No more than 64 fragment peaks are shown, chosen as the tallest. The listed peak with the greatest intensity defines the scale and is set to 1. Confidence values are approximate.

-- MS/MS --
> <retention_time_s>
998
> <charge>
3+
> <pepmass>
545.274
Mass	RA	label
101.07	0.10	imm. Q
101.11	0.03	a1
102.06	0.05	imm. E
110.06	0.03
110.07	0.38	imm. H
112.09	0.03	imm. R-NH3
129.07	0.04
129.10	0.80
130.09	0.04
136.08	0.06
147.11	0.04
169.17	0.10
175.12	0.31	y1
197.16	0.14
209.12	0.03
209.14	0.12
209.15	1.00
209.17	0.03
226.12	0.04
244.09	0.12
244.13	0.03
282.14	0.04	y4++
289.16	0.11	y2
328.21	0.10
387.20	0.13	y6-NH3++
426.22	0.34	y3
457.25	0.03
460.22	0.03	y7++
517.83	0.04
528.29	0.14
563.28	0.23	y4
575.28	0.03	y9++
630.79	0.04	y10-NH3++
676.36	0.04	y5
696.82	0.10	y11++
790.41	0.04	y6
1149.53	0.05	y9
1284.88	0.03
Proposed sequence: KLDQETENLHHNR - high
Mods: none
Elemental formula: C67H108N24O24
Theoretical neutral mass: 1632.7968 Da
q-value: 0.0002
Precursor neutral mass: 1632.800 Da
Residues whose order the peaks leave open: K1-L2, D3-Q4, E5-T6

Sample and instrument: Taxonomy: Macrostomum lignano. Recorded for this sample: strain: DV1; material: tail tissue; extract: deglycosylated. Peptides were generated by digestion with trypsin. Recorded with HCD fragmentation (instrument: Q Exactive).